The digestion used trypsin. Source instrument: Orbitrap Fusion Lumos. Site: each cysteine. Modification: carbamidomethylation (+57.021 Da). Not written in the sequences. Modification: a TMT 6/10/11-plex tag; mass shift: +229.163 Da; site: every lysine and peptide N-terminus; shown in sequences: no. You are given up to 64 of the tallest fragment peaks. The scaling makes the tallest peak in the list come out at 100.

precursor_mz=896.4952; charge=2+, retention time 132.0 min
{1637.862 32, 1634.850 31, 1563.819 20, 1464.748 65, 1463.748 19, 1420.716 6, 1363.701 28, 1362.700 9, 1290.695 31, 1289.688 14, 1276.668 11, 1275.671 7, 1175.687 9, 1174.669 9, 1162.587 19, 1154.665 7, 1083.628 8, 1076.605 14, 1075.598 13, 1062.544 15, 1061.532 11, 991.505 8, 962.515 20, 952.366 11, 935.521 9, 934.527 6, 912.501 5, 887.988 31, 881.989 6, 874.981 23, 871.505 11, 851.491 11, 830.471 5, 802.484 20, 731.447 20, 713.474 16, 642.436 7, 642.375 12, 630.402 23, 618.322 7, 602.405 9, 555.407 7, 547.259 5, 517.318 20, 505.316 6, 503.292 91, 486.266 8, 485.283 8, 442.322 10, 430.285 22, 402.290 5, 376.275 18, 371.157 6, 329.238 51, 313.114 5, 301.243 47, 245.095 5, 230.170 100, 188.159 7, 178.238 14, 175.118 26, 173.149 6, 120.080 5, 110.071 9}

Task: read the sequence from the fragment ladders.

The precursor has m/z 896.4952 and charge 2+, which gives a neutral mass of 1790.976 Da.

y-ion ladder, read starting at the C-terminus, from H2O plus a proton (19.018):
y1 175.118: +156.100 = R
y 503.292: +328.174 = a stretch that the mass alone does not identify
y 618.322: +115.030 = D
y 830.471: +212.149 = possibly L/I + V
y 1061.532: +231.061 = possibly A + C(+57.02)
y 1162.587: +101.055 = T
y 1275.671: +113.084 = L/I
y 1362.700: +87.029 = S
y 1463.748: +101.048 = T
Step from the last y ion to MH+: 328.24 = V with the terminal +229.16

We read the b series from the N-terminus, starting from a proton (1.007):
b1 329.238: +328.231 = V with the terminal +229.16
b2 430.285: +101.047 = T
b3 517.318: +87.033 = S
b4 630.402: +113.084 = L/I
b5 731.447: +101.045 = T
b6 802.484: +71.037 = A
b7 962.515: +160.031 = C(+57.02)
b8 1075.598: +113.083 = L/I
b9 1174.669: +99.071 = V
b10 1289.688: +115.019 = D

These steps get as far as VTSLTACLVD[gap 328.174]R, leaving the gaps open. Each L may be isoleucine.

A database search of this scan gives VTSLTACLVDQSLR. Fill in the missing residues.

QSL weighs 328.175, for the gap of 328.174.
Calculated mass 1790.976 Da; observed 1790.976 Da.

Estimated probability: 99%
Labelled peaks: {"175.118": "y1", "230.170": "cleaved tag", "301.243": "a1", "329.238": "b1", "402.290": "a2", "430.285": "b2", "485.283": "y4-H2O", "486.266": "y4-NH3", "503.292": "y4", "517.318": "b3", "602.405": "a4", "618.322": "y5", "630.402": "b4", "731.447": "b5", "802.484": "b6", "830.471": "y7", "887.988": "prec-NH3^2+", "962.515": "b7", "1061.532": "y9", "1062.544": "y9 isotope", "1075.598": "b8", "1076.605": "b8 isotope", "1162.587": "y10", "1174.669": "b9", "1275.671": "y11", "1289.688": "b10", "1362.700": "y12", "1463.748": "y13"}